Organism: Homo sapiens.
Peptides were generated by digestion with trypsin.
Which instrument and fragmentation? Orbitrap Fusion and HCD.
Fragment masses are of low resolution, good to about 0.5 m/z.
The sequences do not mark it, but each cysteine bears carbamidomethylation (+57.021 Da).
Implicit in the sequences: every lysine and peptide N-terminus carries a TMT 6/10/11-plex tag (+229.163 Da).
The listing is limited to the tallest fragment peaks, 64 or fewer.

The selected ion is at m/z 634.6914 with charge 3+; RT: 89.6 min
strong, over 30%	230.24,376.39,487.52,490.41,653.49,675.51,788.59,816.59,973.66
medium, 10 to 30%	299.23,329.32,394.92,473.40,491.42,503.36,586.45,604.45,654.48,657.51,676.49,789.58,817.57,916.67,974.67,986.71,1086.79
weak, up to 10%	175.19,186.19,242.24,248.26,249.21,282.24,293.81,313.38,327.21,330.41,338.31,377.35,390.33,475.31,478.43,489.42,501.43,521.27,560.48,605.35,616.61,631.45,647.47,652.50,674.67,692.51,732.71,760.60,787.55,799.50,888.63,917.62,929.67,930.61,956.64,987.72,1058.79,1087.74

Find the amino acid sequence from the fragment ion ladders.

Precursor m/z 634.6914 at 3+ works out to 1901.052 Da neutral mass.

The y series is read from the C-terminus and starts from water plus a proton (19.018):
y1 376.39: +357.37 = K(+229.16)
y2 490.41: +114.02 = N
y3 653.49: +163.08 = Y
y4 816.59: +163.10 = Y
y5 929.67: +113.08 = L/I
y6 986.71: +57.04 = G
From the final y ion to the whole peptide (MH+): 915.35 = an unresolved gap

b ladder, read from the N-terminal end, beginning with a proton (1.007):
b1 390.33: +389.32 = C(+57.02) with the terminal +229.16
b2 503.36: +113.03 = L/I
b3 604.45: +101.09 = T
b4 675.51: +71.06 = A
b5 788.59: +113.08 = L/I
b6 916.67: +128.08 = Q
b7 973.66: +56.99 = G
b8 1086.79: +113.13 = L/I

CLTALQGLYYNK matches; calculated mass 1901.049 Da. Note that the steps do not separate L from I.

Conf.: very strong, 99%
Fragment ions: y1 (376.39), y1 13C (377.35), b1 (390.33), b5++ (394.92), y2-NH3 (473.40), b7-H2O++ (478.43), b7++ (487.52), y2 (490.41), y2 13C (491.42), b2 (503.36), b3-H2O (586.45), b3 (604.45), b3 13C (605.35), a4 (647.47), y3 (653.49), y3 13C (654.48), b4-H2O (657.51), b4 (675.51), b4 13C (676.49), a5 (760.60), b5 (788.59), b5 13C (789.58), y4-NH3 (799.50), y4 (816.59), y4 13C (817.57), b6 (916.67), b6 13C (917.62), y5 (929.67), y5 13C (930.61), b7-NH3 (956.64), b7 (973.66), b7 13C (974.67), y6 (986.71), y6 13C (987.72), b8 (1086.79), b8 13C (1087.74)